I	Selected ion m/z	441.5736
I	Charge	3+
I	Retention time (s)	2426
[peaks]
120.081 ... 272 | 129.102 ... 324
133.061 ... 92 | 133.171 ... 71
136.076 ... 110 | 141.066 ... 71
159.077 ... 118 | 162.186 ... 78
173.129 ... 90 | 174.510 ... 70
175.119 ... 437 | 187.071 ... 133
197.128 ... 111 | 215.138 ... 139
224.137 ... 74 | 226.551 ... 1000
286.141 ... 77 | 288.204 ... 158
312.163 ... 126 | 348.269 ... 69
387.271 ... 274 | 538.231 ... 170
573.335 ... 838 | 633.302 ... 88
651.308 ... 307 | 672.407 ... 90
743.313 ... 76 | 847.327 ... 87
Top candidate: VGHDELVGEVIR
Confidence: 0.99
Mods: none
Chemical formula: C57H95N17O19
Precursor mass error: -0.0 ppm
Matched intensity: 54%
Bond coverage: 6 of 11
Peaks accounted for: y5 573.335; y1 175.119; a2 129.102; b6 651.308; y3 387.271; b5 538.231; y2 288.204; internal GE 187.071; internal GE-CO 159.077; y6 672.407; b6-H2O 633.302; internal VGE 286.141

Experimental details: Sample from Fomitopsis pinicola. For digestion, trypsin was used. The measurements were made on Orbitrap Exploris 480.